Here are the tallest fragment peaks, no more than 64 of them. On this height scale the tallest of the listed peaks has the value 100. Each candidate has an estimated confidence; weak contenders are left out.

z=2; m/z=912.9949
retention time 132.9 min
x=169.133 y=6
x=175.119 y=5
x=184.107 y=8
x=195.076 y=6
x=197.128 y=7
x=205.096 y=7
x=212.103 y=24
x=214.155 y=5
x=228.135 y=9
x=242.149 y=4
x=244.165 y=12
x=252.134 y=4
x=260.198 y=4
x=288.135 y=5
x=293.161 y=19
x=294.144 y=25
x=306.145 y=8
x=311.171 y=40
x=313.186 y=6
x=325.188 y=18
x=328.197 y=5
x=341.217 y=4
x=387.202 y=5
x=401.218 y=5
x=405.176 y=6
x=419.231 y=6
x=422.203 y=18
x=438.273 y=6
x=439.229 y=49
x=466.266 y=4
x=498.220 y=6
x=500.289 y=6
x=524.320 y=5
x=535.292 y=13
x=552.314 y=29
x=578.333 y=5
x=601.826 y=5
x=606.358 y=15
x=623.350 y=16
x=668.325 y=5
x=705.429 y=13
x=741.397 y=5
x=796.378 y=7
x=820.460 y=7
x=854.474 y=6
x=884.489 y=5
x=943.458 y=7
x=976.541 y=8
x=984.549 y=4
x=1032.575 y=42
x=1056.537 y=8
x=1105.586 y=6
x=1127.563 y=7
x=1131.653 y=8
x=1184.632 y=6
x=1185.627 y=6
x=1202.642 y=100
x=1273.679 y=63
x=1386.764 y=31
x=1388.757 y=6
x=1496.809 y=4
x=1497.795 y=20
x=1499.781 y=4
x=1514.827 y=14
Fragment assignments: 260.198 = y2 +IK | 606.358 = y5 +AQF | 705.429 = y6 +V | 820.460 = y7 +D | 976.541 = y9 +GV | 1105.586 = y10 +E | 1202.642 = y11 +P | 601.826 = y11++ | 1273.679 = y12 +A | 1386.764 = y13 +I | 1514.827 = y14 +Q | 212.103 = b2 +NP | 311.171 = b3 +V | 439.229 = b4 +Q | 552.314 = b5 +I | 623.350 = b6 +A | 1184.632 = y11-H2O | 1185.627 = y11-NH3 | 1496.809 = y14-H2O | 1497.795 = y14-NH3 | 195.076 = b2-NH3 | 293.161 = b3-H2O | 294.144 = b3-NH3 | 422.203 = b4-NH3 | 535.292 = b5-NH3 | 184.107 = a2 | 524.320 = a5 | 169.133 = int PV-CO | 197.128 = int PV | 214.155 = int QI-CO | 228.135 = int VQ | 242.149 = int QI | 313.186 = int QIA | 325.188 = int PVQ | 341.217 = int VQI | 438.273 = int PVQI | 498.220 = int PEGVD
ID: NPVQIAPEGVDVAQFIK
Estimated confidence: 99%
Modified residues: none | Calculated monoisotopic mass: 1823.9781 Da | Error: -1.6 ppm | Share of listed intensity explained: 76% | Organism: Aquifex aeolicus | Residues whose order the peaks leave open: N1-P2, G9-V10, A13-F15, I16-K17

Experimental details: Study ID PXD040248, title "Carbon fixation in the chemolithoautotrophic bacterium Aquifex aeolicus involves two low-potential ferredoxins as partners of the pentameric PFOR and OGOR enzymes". The sample was obtained from Aquifex aeolicus. Conditions of this sample: strain: VF5; material: cells; medium: SME mineral medium with thiosulfate under H2/CO2; time: late exponential phase; extract: total protein extract (5% SDS), S-Trap digestion. enzyme=trypsin. Note that the data were acquired on Q Exactive with HCD fragmentation.